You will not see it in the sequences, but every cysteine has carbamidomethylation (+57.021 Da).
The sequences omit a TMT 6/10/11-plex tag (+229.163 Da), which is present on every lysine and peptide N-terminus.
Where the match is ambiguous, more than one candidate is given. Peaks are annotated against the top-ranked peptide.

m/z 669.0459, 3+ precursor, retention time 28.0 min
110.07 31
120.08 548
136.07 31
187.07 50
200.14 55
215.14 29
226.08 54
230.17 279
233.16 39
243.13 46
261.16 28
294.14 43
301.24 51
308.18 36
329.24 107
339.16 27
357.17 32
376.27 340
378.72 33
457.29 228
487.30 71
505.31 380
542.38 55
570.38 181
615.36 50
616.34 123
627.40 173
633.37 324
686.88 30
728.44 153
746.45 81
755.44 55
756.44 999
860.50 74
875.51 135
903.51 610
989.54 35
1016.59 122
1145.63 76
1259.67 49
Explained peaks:
376.27 y1
505.31 y2
633.37 y3
746.45 y4
860.50 y5
989.54 y6
329.24 b1
457.29 b2
570.38 b3
627.40 b4
756.44 b5
903.51 b6
1016.59 b7
1145.63 b8
1259.67 b9
487.30 y2-H2O
615.36 y3-H2O
616.34 y3-NH3
308.18 y3-H2O++
728.44 y4-H2O
301.24 a1
542.38 a3
875.51 a6
187.07 internal GE
215.14 internal LE-CO
233.16 internal FL-CO
243.13 internal LE
261.16 internal FL
339.16 internal LEN-H2O
357.17 internal LEN
120.08 F immonium
230.17 tag ion
Ranking:
- VQLGEFLENLQEK [very high]
Formula: C85[13C]8H151N19[15N]2O27; Calculated monoisotopic mass: 2004.1297 Da; Error: -6.9 ppm; Intensity explained: 94%

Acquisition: The peptides come from proteins digested with trypsin. Fragmentation used: HCD.